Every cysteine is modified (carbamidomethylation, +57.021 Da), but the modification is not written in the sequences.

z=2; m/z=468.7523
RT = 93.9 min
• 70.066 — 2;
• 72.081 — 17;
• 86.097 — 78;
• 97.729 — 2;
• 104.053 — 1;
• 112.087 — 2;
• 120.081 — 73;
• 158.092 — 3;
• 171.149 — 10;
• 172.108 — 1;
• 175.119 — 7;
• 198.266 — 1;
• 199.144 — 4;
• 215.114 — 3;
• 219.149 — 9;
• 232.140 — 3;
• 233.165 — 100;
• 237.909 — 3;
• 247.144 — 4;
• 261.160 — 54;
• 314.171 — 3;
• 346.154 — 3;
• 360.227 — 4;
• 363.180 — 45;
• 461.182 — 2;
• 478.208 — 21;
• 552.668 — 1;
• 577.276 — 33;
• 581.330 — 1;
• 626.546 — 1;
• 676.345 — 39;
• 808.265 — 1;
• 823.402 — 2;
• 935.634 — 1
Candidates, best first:
  LFVVDMGR (99%)
Modifications: none
Mass error: +0.2 ppm
Intensity explained: 97%
Cleavages seen: 6 of 7
From protein: Uncharacterized protein (CHLRE_02g091450v5, A0A2K3E198)
Order not shown by the fragments: L1-F2
Explained peaks: imm V 72.081, imm L/I 86.097, imm M 104.053, imm R-NH3 112.087, imm F 120.081, y1-NH3 158.092, int(VV-CO) 171.149, y1 175.119, int(VV) 199.144, y2-NH3 215.114, int(FV-CO) 219.149, y2 232.140, a2 233.165, int(FV) 247.144, b2 261.160, int(VVD) 314.171, y3-NH3 346.154, b3 360.227, y3 363.180, y4-NH3 461.182, y4 478.208, y5 577.276, y6 676.345

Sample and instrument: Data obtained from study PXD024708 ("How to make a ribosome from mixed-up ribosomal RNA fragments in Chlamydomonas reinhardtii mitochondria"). Source organism: Chlamydomonas reinhardtii. Digestion was done with trypsin. Instrument for these spectra: Q Exactive.